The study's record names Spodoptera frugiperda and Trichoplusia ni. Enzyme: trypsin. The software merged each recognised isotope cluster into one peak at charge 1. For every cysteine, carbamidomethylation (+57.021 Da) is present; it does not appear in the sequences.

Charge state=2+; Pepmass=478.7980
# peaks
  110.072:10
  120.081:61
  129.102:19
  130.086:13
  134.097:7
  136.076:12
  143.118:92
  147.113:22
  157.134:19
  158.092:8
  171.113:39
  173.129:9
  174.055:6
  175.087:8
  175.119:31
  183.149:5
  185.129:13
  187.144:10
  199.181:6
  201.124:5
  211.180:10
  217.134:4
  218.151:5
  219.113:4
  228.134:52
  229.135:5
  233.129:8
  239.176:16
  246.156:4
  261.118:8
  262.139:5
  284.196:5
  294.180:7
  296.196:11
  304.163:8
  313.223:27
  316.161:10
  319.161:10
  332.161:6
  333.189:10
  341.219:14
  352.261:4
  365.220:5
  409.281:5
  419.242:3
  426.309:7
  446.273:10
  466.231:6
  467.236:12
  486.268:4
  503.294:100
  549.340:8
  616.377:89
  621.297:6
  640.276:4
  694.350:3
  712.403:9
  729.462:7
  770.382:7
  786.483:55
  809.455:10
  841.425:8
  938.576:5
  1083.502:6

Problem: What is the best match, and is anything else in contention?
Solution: GLGLLGLSAR [almost certain, 99%]

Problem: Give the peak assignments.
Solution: 143.118 is a2; 158.092 is y1-17; 171.113 is b2; 173.129 is internal LS-28; 175.119 is y1; 201.124 is internal LS; 228.134 is b3; 246.156 is y2; 284.196 is internal LGL; 313.223 is a4; 316.161 is y3-17; 333.189 is y3; 341.219 is b4; 446.273 is y4; 486.268 is y5-17; 503.294 is y5; 616.377 is y6; 729.462 is y7; 786.483 is y8

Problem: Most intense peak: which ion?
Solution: Identity of m/z 503.294: y5 - the last 5 residues (GLSAR), charge 1+.

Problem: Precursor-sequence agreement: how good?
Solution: The expected m/z is 478.7980, making the error 0.0 ppm.